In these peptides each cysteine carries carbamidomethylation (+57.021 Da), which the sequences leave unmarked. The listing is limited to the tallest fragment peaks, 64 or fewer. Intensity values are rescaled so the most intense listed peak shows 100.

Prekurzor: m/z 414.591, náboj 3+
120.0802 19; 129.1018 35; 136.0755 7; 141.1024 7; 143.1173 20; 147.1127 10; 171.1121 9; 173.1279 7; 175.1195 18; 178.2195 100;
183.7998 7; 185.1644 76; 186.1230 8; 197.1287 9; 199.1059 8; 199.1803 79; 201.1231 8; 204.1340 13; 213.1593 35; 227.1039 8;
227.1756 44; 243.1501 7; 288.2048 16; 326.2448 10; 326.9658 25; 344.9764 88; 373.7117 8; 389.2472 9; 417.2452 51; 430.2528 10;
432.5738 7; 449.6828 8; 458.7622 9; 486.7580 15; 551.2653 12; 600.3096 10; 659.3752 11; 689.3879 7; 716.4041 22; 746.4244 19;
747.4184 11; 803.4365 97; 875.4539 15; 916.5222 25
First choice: ILVLSGK[GG]GGVGK
Confidence in the match: 99%
Molecular formula: C55H100N16O16
Monoisotopic mass: 1240.7503 Da
Backbone bonds with an ion: 7 of 11
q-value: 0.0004
Fragment ions:
| m/z | ion |
|---|---|
| 129.1018 | y1-H2O |
| 147.1127 | y1 |
| 186.1230 | y2-H2O |
| 199.1803 | a2 |
| 204.1340 | y2 |
| 227.1756 | b2 |
| 326.2448 | b3 |
| 417.2452 | y5 |
| 458.7622 | y9^2+ |
| 716.4041 | y7 |
| 803.4365 | y8 |
| 916.5222 | y9 |

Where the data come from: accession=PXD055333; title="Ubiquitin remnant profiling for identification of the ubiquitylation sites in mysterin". In terms of species, the sample is from Homo sapiens. Recorded for this sample: strain: HEK293T; material: cells; genotype: mysterin RING finger mutant (H4014N) overexpression; extract: K-ε-GG ubiquitin remnant peptide enrichment. The sample was digested using trypsin. Tandem mass spectra were obtained on Orbitrap Fusion Lumos by means of HCD fragmentation.